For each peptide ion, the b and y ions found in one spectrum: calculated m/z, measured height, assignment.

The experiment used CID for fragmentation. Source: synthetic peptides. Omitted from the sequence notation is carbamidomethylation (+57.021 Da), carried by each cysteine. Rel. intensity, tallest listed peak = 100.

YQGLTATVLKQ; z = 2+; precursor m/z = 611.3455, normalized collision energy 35
275.171 20 y2
292.129 27 b2
349.151 9 b3
388.255 14 y3
462.235 10 b4
465.785 7 y9^2+
487.324 8 y4
529.814 7 y10^2+
538.311 10 b10^2+
563.282 17 b5
588.372 17 y5
634.320 3 b6
659.409 15 y6
735.367 3 b7
760.456 35 y7
834.436 17 b8
873.540 6 y8
930.562 100 y9
947.520 19 b9
1058.620 3 y10
1075.615 36 b10

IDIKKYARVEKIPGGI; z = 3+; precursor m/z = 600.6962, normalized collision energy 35
229.118 11 b2
292.692 8 y6^2+
343.198 3 y4
456.282 22 y5
470.297 5 b4
484.798 3 y9^2+
520.317 41 y10^2+
544.335 11 b9^2+
584.377 5 y6
665.896 3 y12^2+
672.904 59 b11^2+
713.419 8 y7
729.446 14 b12^2+
777.972 32 b13^2+
786.485 100 y14^2+
812.488 3 y8
834.993 76 b15^2+
843.999 8 y15^2+
988.594 5 b8

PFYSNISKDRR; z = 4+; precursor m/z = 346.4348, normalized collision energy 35
166.114 10 y2^2+
175.119 4 y1
221.130 2 y5^3+
223.627 2 y3^2+
245.128 5 b2
258.824 6 y6^3+
287.675 7 y4^2+
296.839 3 y7^3+
325.849 2 y8^3+
331.220 100 y2
380.204 32 y9^3+
387.733 18 y6^2+
403.540 3 b10^3+
408.192 6 b3
429.226 29 y10^3+
444.754 7 y7^2+
446.247 2 y3
488.270 18 y8^2+
495.224 4 b4
526.756 6 b9^2+
569.802 3 y9^2+
574.342 2 y4
609.267 11 b5

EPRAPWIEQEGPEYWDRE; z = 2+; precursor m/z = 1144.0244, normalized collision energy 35
768.331 3 y5
979.500 1 b8
1030.977 3 y16^2+
1051.448 6 y8
1070.498 5 b17^2+
1079.503 100 y17^2+
1107.558 1 b9
1236.601 2 b10
1308.549 2 y10
1983.887 1 b16

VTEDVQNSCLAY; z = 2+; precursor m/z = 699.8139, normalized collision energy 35
253.118 20 y2
330.166 100 b3
445.193 20 b4
526.233 53 y4
544.261 100 b5
613.265 53 y5
672.320 93 b6
727.308 60 y6
786.363 27 b7
855.367 100 y7
873.395 27 b8
1033.426 13 b9
1069.462 20 y9
1146.510 47 b10
1217.547 60 b11

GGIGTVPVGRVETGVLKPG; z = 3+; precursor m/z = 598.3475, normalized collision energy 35
386.203 1 b5
414.271 2 y4
447.761 1 b10^2+
450.263 1 y9^2+
485.272 9 b6
497.296 2 b11^2+
513.340 3 y5
528.314 1 y10^2+
556.825 2 y11^2+
561.817 12 b12^2+
570.361 4 y6
582.325 3 b7
612.341 1 b13^2+
640.852 1 b14^2+
654.885 100 y13^2+
671.409 3 y7
681.393 2 b8
690.386 1 b15^2+
704.420 13 y14^2+
738.414 6 b9
746.928 2 b16^2+
754.943 4 y15^2+
783.454 25 y16^2+
800.451 1 y8
810.975 10 b17^2+
839.996 3 y17^2+

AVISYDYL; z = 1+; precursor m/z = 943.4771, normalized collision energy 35
284.197 3 b3
295.165 2 y2
371.229 4 b4
410.192 2 y3
534.292 9 b5
573.255 8 y4
649.319 46 b6
660.288 28 y5
773.372 34 y6
812.383 100 b7

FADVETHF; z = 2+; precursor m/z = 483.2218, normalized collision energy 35
166.086 55 y1
219.113 32 b2
267.121 5 y4^2+
303.145 3 y2
334.140 19 b3
374.169 2 y6^2+
400.682 40 b7^2+
404.193 17 y3
409.688 14 y7^2+
433.208 13 b4
533.235 25 y4
562.251 7 b5
632.304 18 y5
663.298 2 b6
747.331 92 y6
800.357 100 b7
818.368 12 y7

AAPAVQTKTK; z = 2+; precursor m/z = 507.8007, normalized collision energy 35
436.764 100 y8^2+
472.282 3 y9^2+
477.303 2 y4
605.362 2 y5
704.430 3 y6
775.467 1 y7
872.520 4 y8

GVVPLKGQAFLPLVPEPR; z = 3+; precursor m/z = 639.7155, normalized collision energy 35
256.166 5 b3
272.172 8 y2
404.240 91 y7^2+
460.782 12 y8^2+
466.302 2 b5
498.267 80 y4
499.295 49 b10^2+
534.316 1 y9^2+
555.837 100 b11^2+
594.397 1 b6
597.336 16 y5
604.364 6 b12^2+
660.906 19 b13^2+
662.375 6 y12^2+
710.420 53 y6
779.477 1 b8
807.472 92 y7
823.487 3 b16^2+
831.490 42 y15^2+
850.515 3 b9
881.025 4 y16^2+
920.556 3 y8
997.583 13 b10
1110.667 37 b11

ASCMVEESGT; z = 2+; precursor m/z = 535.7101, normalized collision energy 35
159.076 3 b2
264.119 3 y3
319.107 3 b3
393.162 39 y4
450.148 15 b4
522.204 100 y5
549.216 90 b5
621.273 11 y6
678.259 57 b6
752.313 5 y7
807.301 8 b7
894.333 5 b8
912.344 3 y8
951.355 16 b9

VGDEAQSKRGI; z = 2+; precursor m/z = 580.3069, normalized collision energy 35
272.124 12 b3
345.224 30 y3
380.227 13 y7^2+
401.167 13 b4
408.198 3 b8^2+
444.749 100 y8^2+
472.204 8 b5
473.319 18 y4
486.249 32 b9^2+
502.262 45 y9^2+
514.760 11 b10^2+
530.773 85 y10^2+
560.352 57 y5
600.262 5 b6
687.294 3 b7
688.410 41 y6
759.447 53 y7
815.389 5 b8
888.490 7 y8
1003.517 4 y9
1060.538 3 y10